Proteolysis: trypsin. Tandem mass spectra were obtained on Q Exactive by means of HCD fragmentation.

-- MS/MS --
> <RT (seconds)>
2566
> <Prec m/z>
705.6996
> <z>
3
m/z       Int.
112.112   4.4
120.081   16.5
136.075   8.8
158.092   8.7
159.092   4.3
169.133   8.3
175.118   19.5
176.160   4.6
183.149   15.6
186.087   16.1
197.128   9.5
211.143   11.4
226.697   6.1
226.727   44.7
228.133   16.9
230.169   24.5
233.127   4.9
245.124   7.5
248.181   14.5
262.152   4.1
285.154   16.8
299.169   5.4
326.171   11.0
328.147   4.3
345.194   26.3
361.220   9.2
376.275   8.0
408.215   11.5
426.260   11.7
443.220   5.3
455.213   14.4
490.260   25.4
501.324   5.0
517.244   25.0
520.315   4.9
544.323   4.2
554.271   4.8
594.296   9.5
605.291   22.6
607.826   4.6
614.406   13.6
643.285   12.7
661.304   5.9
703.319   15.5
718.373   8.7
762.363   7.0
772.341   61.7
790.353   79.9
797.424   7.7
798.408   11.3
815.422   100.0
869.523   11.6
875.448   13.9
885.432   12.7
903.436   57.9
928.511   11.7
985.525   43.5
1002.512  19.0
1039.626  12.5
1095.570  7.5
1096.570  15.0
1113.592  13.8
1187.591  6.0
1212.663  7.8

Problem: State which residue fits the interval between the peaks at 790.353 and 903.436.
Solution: The gap comes to 113.083. The residue that fits is leucine or isoleucine (L/I), residue mass 113.084.

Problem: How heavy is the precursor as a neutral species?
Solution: Neutral mass = 3 × (m/z − 1.00728) = 2114.077 Da.

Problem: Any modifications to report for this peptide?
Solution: Yes. To report: a TMT 6/10/11-plex tag on the N-terminus and deamidation on N1.

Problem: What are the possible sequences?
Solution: (+229.16)-N(+0.98)GDWSIVQGLPIDEVSR
Estimated probability: 0.99

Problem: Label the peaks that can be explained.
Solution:
ion	m/z
y_1-NH3	158.092
imm. W	159.092
y_1	175.118
int. LP-CO	183.149
int. QG	186.087
int. LP	211.143
int. VQ	228.133
cleaved tag	230.169
y_2-NH3	245.124
y_2	262.152
int. VQG	285.154
int. QGL	299.169
int. PID	326.171
b_1	345.194
y_3	361.220
y_7(2+)	408.215
int. PIDE	455.213
y_4	490.260
b_3	517.244
y_5	605.291
b_4	703.319
y_6	718.373
a_5	762.363
b_5-H2O	772.341
b_5	790.353
y_7-H2O	797.424
y_7-NH3	798.408
y_7	815.422
a_6	875.448
b_6-H2O	885.432
b_6	903.436
y_8	928.511
y_9	985.525
b_7	1002.512
y_10-H2O	1095.570
y_10-NH3	1096.570
y_10	1113.592
b_9	1187.591
y_11	1212.663